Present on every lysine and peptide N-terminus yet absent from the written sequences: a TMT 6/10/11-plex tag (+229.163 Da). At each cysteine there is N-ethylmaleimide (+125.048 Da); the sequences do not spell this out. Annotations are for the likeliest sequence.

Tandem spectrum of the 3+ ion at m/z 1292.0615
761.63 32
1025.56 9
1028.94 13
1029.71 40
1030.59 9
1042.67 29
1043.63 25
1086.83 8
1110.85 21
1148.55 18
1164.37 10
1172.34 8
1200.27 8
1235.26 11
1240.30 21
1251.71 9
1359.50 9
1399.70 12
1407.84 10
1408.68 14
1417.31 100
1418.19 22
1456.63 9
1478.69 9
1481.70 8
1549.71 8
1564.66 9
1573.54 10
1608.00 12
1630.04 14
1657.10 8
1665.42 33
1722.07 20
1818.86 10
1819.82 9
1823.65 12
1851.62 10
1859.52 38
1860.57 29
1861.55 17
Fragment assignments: 1042.67 y(8), 1028.94 y(15)++, 1399.70 y(23)++, 1359.50 b(22)++, 1407.84 b(23)-H2O++, 1025.56 y(8)-NH3 or b(25)+++
Sequence: GFLNSSELSELAAGPDREGSLKDQLALAIGK - 0.60; alternatively other - 0.40

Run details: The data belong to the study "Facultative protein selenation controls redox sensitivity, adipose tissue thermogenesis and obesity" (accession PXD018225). The sample analysed here came from Mus musculus. Tissue homogenized with TCEP and iodoacetamide or NEM alkylation, LysC/trypsin digestion, C18 SPE; nanoLC C18 180 min gradient, data-dependent MS/MS on Orbitrap (Fusion/Velos), some experiments with TMT SPS-MS3 quantitation. Digested with trypsin. Setup: LTQ Orbitrap Velos, CID. Fragment m/z values are accurate only to about 0.5.